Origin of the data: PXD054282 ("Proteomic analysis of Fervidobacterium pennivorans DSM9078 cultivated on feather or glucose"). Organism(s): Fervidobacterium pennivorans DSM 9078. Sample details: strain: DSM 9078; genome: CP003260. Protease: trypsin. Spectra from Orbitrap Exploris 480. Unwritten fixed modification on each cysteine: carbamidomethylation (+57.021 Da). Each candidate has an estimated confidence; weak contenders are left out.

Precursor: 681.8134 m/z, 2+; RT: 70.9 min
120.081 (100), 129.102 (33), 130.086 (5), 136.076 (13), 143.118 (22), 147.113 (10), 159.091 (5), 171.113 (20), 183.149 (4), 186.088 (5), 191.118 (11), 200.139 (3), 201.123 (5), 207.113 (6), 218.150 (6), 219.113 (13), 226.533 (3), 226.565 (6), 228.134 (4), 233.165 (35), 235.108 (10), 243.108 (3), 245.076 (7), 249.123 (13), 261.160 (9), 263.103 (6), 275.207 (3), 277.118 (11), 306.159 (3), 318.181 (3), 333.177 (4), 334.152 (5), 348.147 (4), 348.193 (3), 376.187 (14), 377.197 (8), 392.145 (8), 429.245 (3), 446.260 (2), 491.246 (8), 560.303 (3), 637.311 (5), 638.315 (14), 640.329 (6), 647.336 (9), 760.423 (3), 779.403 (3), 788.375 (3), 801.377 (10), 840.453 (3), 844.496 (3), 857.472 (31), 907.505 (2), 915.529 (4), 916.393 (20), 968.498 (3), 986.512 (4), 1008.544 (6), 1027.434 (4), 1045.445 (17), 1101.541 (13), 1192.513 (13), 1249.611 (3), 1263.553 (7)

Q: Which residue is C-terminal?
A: It is lysine (K).

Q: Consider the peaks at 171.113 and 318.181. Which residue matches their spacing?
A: The spacing comes out at 147.068. That corresponds to phenylalanine (F), residue mass 147.068.

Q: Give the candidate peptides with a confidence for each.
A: VAFEN[Deamidated]YFNTEK (confidence 99%)

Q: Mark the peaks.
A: 120.081 (imm. F) | 129.102 (y1-H2O) | 143.118 (a2) | 171.113 (b2) | 1045.445 (y8) | 638.315 (y5) | 1192.513 (y9) | 219.113 (int(AF)) | 136.076 (imm. Y) | 249.123 (int(FE-CO)) | 277.118 (int(FE)) | 191.118 (int(AF-CO)) | 147.113 (y1) | 801.377 (y6) | 392.145 (int(FEN[Deamidated])) | 491.246 (y4) | 245.076 (int(EN[Deamidated])) | 1263.553 (y10) | 130.086 (y1-NH3) | 1027.434 (y8-H2O) | 318.181 (b3)

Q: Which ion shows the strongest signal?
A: You are looking at imm. F at m/z 120.081, which corresponds to the immonium ion of phenylalanine.